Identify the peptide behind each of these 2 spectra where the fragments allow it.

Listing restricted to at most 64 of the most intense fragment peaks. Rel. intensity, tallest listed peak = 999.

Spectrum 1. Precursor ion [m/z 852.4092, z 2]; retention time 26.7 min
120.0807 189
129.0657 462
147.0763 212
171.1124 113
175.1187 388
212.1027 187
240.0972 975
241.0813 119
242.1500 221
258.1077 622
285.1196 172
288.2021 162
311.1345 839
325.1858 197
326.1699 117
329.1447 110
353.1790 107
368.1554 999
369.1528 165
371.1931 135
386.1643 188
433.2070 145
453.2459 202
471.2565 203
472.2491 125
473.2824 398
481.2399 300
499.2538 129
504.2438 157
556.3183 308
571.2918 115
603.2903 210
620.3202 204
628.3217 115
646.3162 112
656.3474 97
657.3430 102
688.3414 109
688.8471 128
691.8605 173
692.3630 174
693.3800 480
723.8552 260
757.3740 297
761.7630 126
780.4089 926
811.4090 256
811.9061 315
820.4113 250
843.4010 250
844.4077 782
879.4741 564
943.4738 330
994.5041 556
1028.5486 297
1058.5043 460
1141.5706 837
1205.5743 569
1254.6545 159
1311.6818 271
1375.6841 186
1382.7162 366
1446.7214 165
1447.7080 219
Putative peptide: unassigned

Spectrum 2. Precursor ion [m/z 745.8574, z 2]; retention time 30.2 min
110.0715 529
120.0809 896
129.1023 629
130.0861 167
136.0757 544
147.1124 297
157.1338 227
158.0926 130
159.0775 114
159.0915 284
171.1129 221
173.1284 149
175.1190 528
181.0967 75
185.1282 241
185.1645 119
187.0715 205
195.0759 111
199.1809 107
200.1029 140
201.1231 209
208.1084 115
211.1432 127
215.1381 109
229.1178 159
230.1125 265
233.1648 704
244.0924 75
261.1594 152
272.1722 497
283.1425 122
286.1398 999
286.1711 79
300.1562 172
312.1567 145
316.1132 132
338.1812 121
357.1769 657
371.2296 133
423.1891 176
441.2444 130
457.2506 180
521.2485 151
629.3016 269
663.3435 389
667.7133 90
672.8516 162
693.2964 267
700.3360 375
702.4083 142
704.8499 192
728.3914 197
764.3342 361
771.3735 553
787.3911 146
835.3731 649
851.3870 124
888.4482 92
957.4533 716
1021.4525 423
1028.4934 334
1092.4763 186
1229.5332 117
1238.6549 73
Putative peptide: no confident match

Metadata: Peptides were generated by digestion with trypsin. Acquisition was done on Q Exactive.